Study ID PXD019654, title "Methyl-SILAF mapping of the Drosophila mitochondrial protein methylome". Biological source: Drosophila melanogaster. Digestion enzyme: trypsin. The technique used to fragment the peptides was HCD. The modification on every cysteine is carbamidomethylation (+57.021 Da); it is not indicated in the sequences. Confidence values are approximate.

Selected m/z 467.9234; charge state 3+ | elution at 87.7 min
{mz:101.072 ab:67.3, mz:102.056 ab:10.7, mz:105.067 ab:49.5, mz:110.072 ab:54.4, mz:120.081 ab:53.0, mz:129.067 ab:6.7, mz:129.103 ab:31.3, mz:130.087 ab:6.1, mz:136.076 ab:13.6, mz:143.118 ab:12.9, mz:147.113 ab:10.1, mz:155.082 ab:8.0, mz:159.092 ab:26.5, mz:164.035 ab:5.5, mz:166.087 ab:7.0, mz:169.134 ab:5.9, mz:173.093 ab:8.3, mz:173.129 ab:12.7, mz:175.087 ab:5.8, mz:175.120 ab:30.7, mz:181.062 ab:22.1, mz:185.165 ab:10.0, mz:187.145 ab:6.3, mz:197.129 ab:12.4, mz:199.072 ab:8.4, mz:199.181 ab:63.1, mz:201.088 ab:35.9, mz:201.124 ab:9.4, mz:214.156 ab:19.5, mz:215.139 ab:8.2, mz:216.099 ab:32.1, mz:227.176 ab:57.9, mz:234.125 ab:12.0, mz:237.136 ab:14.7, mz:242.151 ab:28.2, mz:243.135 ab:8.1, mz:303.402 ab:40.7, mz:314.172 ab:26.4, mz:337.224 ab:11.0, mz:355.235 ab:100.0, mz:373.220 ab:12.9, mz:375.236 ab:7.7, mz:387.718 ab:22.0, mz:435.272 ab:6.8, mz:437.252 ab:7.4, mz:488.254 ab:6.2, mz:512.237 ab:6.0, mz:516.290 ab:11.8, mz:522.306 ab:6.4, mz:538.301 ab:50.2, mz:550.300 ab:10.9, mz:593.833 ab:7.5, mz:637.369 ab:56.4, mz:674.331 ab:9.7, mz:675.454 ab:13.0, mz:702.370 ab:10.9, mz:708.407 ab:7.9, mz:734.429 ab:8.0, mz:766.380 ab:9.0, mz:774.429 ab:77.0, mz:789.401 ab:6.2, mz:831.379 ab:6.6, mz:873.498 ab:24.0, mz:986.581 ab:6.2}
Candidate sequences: {"SQAELVHVYSLR": "99%"}
Share of listed intensity explained: 38%
Protein: RE66761p (Tom70, Q8MT29)
Residues: 544-555
Order taken from the database: S1-Q2, A3-E4, S10-L11
Interpreted peaks: 175.120 (y1), 375.236 (y3), 538.301 (y4), 637.369 (y5), 774.429 (y6), 387.718 (y6^2+), 873.498 (y7), 437.252 (y7^2+), 986.581 (y8), 593.833 (y10^2+), 216.099 (b2), 199.072 (b2-NH3), 512.237 (b5-NH3), 314.172 (internal AEL), 101.072 (Imm-Q), 102.056 (Imm-E), 110.072 (Imm-H), 136.076 (Imm-Y)